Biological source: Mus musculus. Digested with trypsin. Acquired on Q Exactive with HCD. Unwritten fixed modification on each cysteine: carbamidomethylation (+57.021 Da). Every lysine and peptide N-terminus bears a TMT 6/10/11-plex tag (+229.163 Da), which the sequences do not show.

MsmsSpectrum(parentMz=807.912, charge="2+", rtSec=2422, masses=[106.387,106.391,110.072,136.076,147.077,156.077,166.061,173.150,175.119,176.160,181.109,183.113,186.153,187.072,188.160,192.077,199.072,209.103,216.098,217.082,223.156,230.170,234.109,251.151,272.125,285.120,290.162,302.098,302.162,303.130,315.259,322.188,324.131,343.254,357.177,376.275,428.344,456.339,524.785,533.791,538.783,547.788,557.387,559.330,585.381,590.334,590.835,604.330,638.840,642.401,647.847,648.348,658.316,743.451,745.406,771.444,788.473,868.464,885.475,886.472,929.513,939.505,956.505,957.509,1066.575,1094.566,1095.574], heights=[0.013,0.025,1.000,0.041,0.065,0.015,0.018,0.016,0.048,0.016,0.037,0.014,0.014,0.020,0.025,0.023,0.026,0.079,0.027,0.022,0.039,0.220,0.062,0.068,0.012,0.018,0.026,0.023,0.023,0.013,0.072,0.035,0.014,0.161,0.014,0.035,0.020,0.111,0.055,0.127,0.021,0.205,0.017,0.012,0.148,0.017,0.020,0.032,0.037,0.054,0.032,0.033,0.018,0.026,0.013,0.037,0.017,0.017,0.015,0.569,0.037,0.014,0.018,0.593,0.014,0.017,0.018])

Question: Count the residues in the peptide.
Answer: A total of 13 residues.

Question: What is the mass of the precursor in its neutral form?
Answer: First m/z − 1.00728, then × 2: 1613.809 Da.

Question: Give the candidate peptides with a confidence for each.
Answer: LLEGEDAHLSSSQ
Reliability: confident, 99%

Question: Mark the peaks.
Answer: Imm-H (110.072); b7 (957.509); b6 (886.472); intact tag (230.170); b8^2+ (547.788); b1 (343.254); b3 (585.381); b2 (456.339); int AH (209.103); a1 (315.259); int HL (251.151); y1 (147.077); y2 (234.109); b4 (642.401); int HL-CO (223.156); b10-H2O^2+ (638.840); a7 (929.513); int AH-CO (181.109); b5 (771.444); int AHL (322.188); b10^2+ isotope (648.348); b9^2+ (604.330); b10^2+ (647.847); y2-H2O (216.098); a5 (743.451); int GED (302.098); y2-NH3 (217.082); b8-H2O^2+ (538.783); a2 (428.344); int EG (187.072); y6 (658.316); b8 isotope (1095.574); b6-H2O (868.464); a3 (557.387); b8 (1094.566); a8 (1066.575); int DAH (324.131); b7-H2O (939.505); y3-H2O (303.130)

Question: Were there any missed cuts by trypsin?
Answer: Missed sites: 0.

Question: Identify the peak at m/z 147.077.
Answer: m/z 147.077, ion y1, the last residue (Q), charge 1+.

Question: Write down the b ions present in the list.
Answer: b1, b2, b3, b4, b5, b6, b7, b8, b9 and b10.

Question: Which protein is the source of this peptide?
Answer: Keratin, type I cytoskeletal 14 (Krt14, Q61781), residues 424 to 436; the same sequence is also encoded elsewhere (other genes: 2).